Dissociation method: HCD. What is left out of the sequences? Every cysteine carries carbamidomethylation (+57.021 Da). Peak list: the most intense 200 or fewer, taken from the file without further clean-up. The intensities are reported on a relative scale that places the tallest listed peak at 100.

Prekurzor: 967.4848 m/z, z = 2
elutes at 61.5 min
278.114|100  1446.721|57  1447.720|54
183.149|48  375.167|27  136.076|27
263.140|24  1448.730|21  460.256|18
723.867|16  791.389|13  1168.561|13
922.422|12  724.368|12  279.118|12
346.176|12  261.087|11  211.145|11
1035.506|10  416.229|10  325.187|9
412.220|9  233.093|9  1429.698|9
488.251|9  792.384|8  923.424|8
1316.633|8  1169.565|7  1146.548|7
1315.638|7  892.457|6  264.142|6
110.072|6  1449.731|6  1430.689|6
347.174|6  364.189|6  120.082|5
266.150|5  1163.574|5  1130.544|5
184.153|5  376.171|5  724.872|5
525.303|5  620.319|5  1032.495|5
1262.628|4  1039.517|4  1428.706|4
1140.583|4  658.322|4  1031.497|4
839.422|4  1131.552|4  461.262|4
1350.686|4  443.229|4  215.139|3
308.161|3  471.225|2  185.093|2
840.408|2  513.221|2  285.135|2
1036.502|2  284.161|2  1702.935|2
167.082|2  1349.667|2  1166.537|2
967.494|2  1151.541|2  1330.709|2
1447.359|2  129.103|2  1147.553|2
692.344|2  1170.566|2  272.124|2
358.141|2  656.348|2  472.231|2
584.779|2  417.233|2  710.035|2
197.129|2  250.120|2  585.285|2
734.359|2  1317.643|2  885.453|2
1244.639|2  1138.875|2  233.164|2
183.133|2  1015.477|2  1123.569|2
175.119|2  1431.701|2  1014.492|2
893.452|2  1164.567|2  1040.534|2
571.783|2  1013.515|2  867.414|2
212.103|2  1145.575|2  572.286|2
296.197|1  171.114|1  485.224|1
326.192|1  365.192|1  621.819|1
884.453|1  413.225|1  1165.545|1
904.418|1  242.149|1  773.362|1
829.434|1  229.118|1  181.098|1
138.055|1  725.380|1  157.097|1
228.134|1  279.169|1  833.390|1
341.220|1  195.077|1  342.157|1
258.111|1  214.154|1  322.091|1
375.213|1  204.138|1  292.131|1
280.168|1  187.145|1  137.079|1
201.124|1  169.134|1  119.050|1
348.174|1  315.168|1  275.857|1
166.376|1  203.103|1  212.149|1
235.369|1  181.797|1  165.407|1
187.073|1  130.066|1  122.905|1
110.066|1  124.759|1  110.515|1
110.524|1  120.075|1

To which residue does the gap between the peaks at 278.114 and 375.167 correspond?
The gap comes to 97.053. The residue that fits is proline (P), residue mass 97.053.

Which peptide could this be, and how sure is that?
YNPIPSVQLMGNGFHFL [high]

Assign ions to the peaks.
b2+	278.114
y13+	1446.721
y13+ iso1	1447.720
internal PI-CO	183.149
b3+	375.167
Y immonium	136.076
y13+ iso2	1448.730
a4+	460.256
y13++	723.867
y7+	791.389
y8+	922.422
y13++ iso1	724.368
b2+ iso1	279.118
b2-NH3+	261.087
internal PI	211.145
y9+	1035.506
y3+	416.229
internal NPI	325.187
internal PSVQ	412.220
y13-NH3+	1429.698
b4+	488.251
y8+ iso1	923.424
y10-NH3+	1146.548
H immonium	110.072
y13+ iso3	1449.731
y13-NH3+ iso1	1430.689
a3+	347.174
F immonium	120.082
internal PSV-H2O	266.150
y10+	1163.574
internal PI-CO iso1	184.153
b3+ iso1	376.171
y13++ iso2	724.872
internal PSVQL	525.303
y5+	620.319
y11+	1262.628
y13-H2O+	1428.706
a4+ iso1	461.262
b4-NH3+	471.225
internal PS	185.093
internal FH	285.135
y9+ iso1	1036.502
internal PSV	284.161
internal PS-H2O	167.082
y12+	1349.667
y10-NH3+ iso1	1147.553
b3-NH3+	358.141
internal PSVQLM	656.348
y3+ iso1	417.233
a2+	250.120
y6+	734.359
y13-NH3+ iso2	1431.701
internal NP	212.103
internal NPI iso1	326.192
internal PSVQ iso1	413.225
internal QL	242.149
y13++ iso3	725.380
internal PS-CO	157.097
internal VQ	228.134
y2+	279.169
internal VQL	341.220
internal GFH	342.157
internal QL-CO	214.154
Y immonium iso1	137.079
a3+ iso1	348.174
internal SVQ	315.168
internal PI iso1	212.149

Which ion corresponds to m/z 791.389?
m/z 791.389 corresponds to y7+, i.e. the last 7 residues (GNGFHFL), charge 1+.

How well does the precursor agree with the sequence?
The theoretical m/z is 967.4851, which gives an error of -0.3 ppm.

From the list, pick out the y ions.
y2, y3, y5, y6, y7, y8, y9, y10, y11, y12 and y13.

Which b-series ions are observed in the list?
b2, b3 and b4.